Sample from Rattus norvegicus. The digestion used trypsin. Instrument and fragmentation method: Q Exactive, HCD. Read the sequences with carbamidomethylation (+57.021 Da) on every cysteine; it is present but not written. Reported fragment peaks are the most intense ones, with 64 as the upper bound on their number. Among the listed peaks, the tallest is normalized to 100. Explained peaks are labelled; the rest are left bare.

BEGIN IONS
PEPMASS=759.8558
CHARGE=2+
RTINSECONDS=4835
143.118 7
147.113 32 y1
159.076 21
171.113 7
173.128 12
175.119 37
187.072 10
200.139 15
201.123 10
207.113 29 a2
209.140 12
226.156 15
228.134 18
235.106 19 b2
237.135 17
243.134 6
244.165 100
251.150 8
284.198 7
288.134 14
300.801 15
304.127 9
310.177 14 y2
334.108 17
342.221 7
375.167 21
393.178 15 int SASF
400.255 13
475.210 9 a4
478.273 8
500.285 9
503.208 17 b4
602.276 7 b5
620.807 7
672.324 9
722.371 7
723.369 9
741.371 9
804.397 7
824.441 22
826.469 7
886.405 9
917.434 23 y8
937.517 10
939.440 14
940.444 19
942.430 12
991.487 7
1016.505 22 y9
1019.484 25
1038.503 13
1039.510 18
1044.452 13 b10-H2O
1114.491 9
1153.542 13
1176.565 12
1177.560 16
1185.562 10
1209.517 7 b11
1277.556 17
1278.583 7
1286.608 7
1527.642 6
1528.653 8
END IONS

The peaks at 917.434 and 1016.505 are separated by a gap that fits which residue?
Difference 99.071, in line with valine (V) (residue mass 99.068).

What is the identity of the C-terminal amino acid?
Lysine (K).

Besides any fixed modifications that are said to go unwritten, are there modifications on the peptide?
No, there is none to report.

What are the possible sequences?
SFMHVNTSASFYK (near certain, 99%)

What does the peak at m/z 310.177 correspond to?
The peak at m/z 310.177 is y2: the last 2 residues (YK), charge 1+.